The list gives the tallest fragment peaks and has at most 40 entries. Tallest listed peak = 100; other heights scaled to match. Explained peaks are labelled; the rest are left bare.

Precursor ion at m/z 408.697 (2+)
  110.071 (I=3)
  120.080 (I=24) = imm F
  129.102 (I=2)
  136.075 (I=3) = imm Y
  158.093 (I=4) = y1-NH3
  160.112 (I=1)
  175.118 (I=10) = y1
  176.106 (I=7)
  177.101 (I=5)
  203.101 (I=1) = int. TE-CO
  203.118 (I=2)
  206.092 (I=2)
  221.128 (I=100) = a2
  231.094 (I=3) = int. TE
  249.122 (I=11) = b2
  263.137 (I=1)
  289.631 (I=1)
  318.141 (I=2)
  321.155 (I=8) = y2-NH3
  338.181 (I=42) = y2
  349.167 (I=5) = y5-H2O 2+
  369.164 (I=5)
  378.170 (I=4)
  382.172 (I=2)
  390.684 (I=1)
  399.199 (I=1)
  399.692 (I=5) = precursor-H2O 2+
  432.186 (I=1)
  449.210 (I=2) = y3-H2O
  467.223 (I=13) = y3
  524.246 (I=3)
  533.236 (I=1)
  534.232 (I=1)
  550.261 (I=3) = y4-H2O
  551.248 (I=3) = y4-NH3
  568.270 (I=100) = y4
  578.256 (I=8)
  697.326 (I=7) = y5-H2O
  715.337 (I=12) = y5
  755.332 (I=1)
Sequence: TFTEYR, probability 0.99
Mods: none; Formula: C37H53N9O12; Calculated monoisotopic mass: 815.3814 Da; Matched intensity: 87%; Backbone bonds with an ion: 5 of 5; Source protein: Zinc finger protein 324B (ZNF324B, Q6AW86); Residues: 178-183; Organism: Homo sapiens; Residues whose order the peaks leave open: none

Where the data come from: Biological source: Homo sapiens. The digesting enzyme was trypsin. The fragments were produced by HCD.